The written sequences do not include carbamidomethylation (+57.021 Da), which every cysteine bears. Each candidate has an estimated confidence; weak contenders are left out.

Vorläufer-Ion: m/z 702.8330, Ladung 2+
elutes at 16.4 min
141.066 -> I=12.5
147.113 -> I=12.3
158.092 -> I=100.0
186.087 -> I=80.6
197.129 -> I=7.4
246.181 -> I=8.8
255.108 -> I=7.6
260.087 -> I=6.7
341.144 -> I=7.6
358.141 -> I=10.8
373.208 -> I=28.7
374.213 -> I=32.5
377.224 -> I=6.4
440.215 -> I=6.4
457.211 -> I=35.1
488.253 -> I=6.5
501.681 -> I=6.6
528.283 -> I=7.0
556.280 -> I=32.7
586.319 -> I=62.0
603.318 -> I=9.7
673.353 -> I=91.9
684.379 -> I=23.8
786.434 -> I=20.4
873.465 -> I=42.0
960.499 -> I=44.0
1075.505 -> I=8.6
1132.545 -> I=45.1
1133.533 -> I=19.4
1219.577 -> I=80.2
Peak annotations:
y1 +K	147.113
y2 +V	246.181
y5 +PDQ	586.319
y6 +S	673.353
y7 +I	786.434
y8 +S	873.465
y9 +S	960.499
y11 +GD	1132.545
y12 +S	1219.577
b2 +NA	186.087
b3-H2O	255.108
a2	158.092
internal SGD	260.087
internal PDQ	341.144
internal PDQV	440.215
Likeliest peptide: NASGDSSISPDQVK
Confidence: almost certain
Molecular formula: C56H93N17O25 | Precursor mass error: -1.0 ppm | Bond coverage: 9 of 13 | From protein: Protein kinase C and casein kinase substrate in neurons protein 2 (NEZAVI_LOCUS4768, A0A9P0EFV7) | Position in protein: 173-186 | Organism: Nezara viridula | Neutral mass: 1403.651 Da | Order not shown by the fragments: N1-A2, G4-D5, P10-Q12

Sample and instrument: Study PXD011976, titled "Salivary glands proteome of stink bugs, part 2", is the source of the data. The sample was obtained from Nezara viridula. The sample: material: salivary glands; sex and stage: mature female; extract: soluble protein extract, trypsin digest. The proteins had been digested by trypsin. The experiment used Q Exactive Plus as its mass spectrometer.